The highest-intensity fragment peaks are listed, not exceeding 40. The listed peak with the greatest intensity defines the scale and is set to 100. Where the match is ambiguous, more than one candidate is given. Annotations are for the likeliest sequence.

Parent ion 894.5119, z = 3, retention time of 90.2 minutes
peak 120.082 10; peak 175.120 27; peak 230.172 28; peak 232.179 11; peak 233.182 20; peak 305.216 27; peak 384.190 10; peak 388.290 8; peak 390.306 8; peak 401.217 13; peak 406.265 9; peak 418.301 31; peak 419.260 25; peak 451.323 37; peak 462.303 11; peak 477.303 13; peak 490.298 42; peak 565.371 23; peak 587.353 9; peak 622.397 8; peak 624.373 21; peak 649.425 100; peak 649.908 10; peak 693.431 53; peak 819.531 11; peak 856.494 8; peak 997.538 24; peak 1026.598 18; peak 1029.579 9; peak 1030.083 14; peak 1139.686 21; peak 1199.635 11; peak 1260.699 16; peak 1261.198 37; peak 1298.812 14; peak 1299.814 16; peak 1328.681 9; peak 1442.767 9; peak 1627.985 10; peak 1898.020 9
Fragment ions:
| m/z | ion |
|---|---|
| 175.120 | y1 +R |
| 401.217 | y3 +PE |
| 997.538 | y9 |
| 1199.635 | y11 +TT |
| 1328.681 | y12 +E |
| 1029.579 | y16++ |
| 406.265 | b1 +(+304.21)-T |
| 477.303 | b2 +A |
| 624.373 | b3 +F |
| 384.190 | y3-NH3 |
| 120.082 | immonium F |
| 305.216 | cleaved tag |
| 1030.083 | y16++ isotope |
Ranking:
* (+304.21)-TAFPSK(+304.21)LETTPTTSPLPER (confidence 90%)
Mods: a TMTpro tag on the N-terminus and a TMTpro tag on K6
Chemical formula: C108[13C]14H199N25[15N]4O37
Calculated monoisotopic mass: 2680.4933 Da
Cleavages seen: 8 of 18
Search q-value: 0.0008
Protein: Leucine-rich repeat-containing protein 7 (Lrrc7, Q80TE7)
Location: 856-874
Species: Mus musculus
Order not shown by the fragments: P4-L7, P11-L16, P17-E18

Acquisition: The sample is from Mus musculus. Sample conditions: run type: fraction series; material: hippocampus; fraction: 9. For digestion, trypsin was used. Tandem mass spectra were obtained on Orbitrap Exploris 480 by means of HCD fragmentation.